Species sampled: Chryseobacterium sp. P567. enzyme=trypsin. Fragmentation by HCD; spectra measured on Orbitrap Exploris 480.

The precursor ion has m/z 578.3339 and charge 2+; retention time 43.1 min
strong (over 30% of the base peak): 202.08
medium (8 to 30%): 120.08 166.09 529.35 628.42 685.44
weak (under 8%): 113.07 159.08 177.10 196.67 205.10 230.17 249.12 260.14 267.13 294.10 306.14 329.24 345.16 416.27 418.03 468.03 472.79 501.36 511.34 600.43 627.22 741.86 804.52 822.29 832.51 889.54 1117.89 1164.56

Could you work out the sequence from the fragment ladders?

In neutral form, the 2+ precursor at m/z 578.3339 has a mass of 1154.653 Da.

We read the b series from the N-terminus, starting from a proton (1.007):
b1 329.24: +328.23 = V with the terminal +229.16
b2 416.27: +87.03 = S
b3 529.35: +113.08 = L/I
b4 628.42: +99.07 = V
b5 685.44: +57.02 = G
b6 832.51: +147.07 = F
b7 889.54: +57.03 = G
From the final b ion to the whole peptide (MH+ minus water): 248.11 = a mass that would fit F + T

Together the steps give (+229.16)-VSLVGFG(248.11 Da), with each open stretch written as its mass. L = Leu or Ile.

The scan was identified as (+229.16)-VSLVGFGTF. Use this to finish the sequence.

The gap of 248.11 is TF, calculated 248.116.
Calculated mass 1154.654 Da; observed 1154.653 Da.

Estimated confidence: near certain
Fragment annotation:
120.08 F immonium
159.08 int(GT)
166.09 y1
177.10 int(GF-CO)
205.10 int(GF)
230.17 tag ion
249.12 y2-H2O
267.13 y2
306.14 y3-H2O
329.24 b1
416.27 b2
501.36 a3
511.34 b3-H2O
529.35 b3
600.43 a4
628.42 b4
685.44 b5
804.52 a6
832.51 b6
889.54 b7